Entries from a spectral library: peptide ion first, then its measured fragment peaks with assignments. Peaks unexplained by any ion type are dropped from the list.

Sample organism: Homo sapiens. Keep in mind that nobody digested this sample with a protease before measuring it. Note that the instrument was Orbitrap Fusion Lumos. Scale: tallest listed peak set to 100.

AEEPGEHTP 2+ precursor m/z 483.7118
102.055, 9.5 = immonium E
110.072, 8.9 = immonium H
116.071, 17.2 = y1+
155.082, 7.7 = int PG
173.093, 51.6 = a2+
201.088, 76.6 = b2+
217.119, 3.1 = y2+
239.115, 3.7 = int HT
241.083, 2.9 = int EE-H2O
259.094, 4.2 = int EE
330.131, 11.0 = b3+
336.168, 4.8 = y3-H2O+
354.179, 7.0 = y3+
421.185, 10.1 = int PGEH
425.180, 5.5 = int GEHT
522.233, 48.4 = y5-H2O+
540.244, 18.5 = y5+
619.286, 38.6 = y6-H2O+
637.297, 100.0 = y6+
748.329, 26.3 = y7-H2O+
766.340, 16.1 = y7+
Match probability: 99%

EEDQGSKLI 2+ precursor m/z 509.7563
102.055, 11.3 = a1+
132.102, 52.7 = y1+
216.135, 11.7 = int SK
231.098, 48.5 = a2+
241.083, 61.5 = b2-H2O+
244.094, 24.9 = int DQ
245.187, 25.6 = y2+
255.146, 7.7 = int GSK-H2O
259.093, 24.8 = b2+
273.157, 20.3 = int GSK
314.196, 7.2 = y6-H2O++
355.126, 7.9 = int EDQ-H2O
356.110, 42.9 = b3-H2O+
373.137, 27.3 = int EDQ
373.282, 22.0 = y3+
386.241, 32.9 = int GSKL
388.148, 8.4 = int DQGS
460.315, 17.2 = y4+
484.169, 15.5 = b4-H2O+
499.325, 6.6 = y5-H2O+
517.336, 86.5 = y5+
541.191, 22.3 = b5-H2O+
627.384, 7.4 = y6-H2O+
628.223, 34.9 = b6-H2O+
628.368, 44.3 = y6-NH3+
645.395, 21.2 = y6+
646.234, 7.6 = b6+
743.396, 32.9 = y7-NH3+
756.318, 18.5 = b7-H2O+
760.422, 100.0 = y7+
774.329, 15.8 = b7+
859.417, 9.0 = a8+
869.403, 75.4 = b8-H2O+
887.413, 33.6 = b8+
889.465, 11.9 = y8+
Match probability: 99%

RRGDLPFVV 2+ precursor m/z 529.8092
313.211, 1.0 = b2+
485.260, 3.0 = b4+
574.362, 2.1 = y5+
581.318, 1.0 = b5-NH3+
598.344, 1.2 = b5+
814.471, 2.3 = a7+
825.440, 2.6 = b7-NH3+
842.466, 6.1 = b7+
913.542, 3.2 = a8+
941.534, 7.1 = b8+
1058.613, 100.0 = prec+
Match probability: 99%